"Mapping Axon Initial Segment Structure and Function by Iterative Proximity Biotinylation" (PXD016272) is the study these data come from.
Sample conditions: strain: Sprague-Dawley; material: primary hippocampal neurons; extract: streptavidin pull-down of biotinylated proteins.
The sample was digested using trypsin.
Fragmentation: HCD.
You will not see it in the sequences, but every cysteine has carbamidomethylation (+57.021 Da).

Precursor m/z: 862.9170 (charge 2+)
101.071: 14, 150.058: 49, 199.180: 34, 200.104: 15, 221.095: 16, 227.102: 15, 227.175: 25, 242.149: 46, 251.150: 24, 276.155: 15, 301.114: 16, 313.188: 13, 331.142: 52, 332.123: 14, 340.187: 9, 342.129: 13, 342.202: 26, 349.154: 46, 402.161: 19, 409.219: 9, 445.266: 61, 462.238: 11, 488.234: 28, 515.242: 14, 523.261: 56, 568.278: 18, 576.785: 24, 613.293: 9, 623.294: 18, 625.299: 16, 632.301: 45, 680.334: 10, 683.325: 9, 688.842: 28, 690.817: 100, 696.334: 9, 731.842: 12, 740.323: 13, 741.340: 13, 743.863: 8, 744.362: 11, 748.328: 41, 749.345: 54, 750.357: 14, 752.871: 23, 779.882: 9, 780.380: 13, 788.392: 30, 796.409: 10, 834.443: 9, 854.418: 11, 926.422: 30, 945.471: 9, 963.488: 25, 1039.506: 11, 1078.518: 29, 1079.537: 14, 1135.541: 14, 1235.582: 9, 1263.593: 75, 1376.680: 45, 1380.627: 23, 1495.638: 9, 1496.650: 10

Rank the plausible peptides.
IHSANPELTDGQIQAM
Estimated confidence: 99%

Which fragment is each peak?
101.071 is imm. Q; 150.058 is y1; 200.104 is int. QA; 221.095 is y2; 227.102 is int. PE; 242.149 is int. QI; 251.150 is b2; 301.114 is int. DGQ; 313.188 is int. IQA; 331.142 is y3-H2O; 332.123 is y3-NH3; 340.187 is int. PEL; 349.154 is y3; 402.161 is int. TDGQ; 409.219 is b4; 462.238 is y4; 523.261 is b5; 623.294 is b12-H2O++; 632.301 is b12++; 680.334 is b13-NH3++; 688.842 is b13++; 743.863 is b14-H2O++; 744.362 is b14-NH3++; 752.871 is b14++; 779.882 is b15-NH3++; 780.380 is b15-NH3++ M+1; 788.392 is b15++; 945.471 is b9-H2O; 963.488 is b9; 1078.518 is b10; 1135.541 is b11; 1263.593 is b12; 1376.680 is b13

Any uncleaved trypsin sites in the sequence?
Missed cleavages: none.

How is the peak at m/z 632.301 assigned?
m/z 632.301 corresponds to b12++, i.e. the first 12 residues (IHSANPELTDGQ), charge 2+.

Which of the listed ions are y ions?
y1, y2, y3 and y4.

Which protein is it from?
Acetyl-CoA carboxylase 1 (Acaca, P11497), residues 2231 to 2246.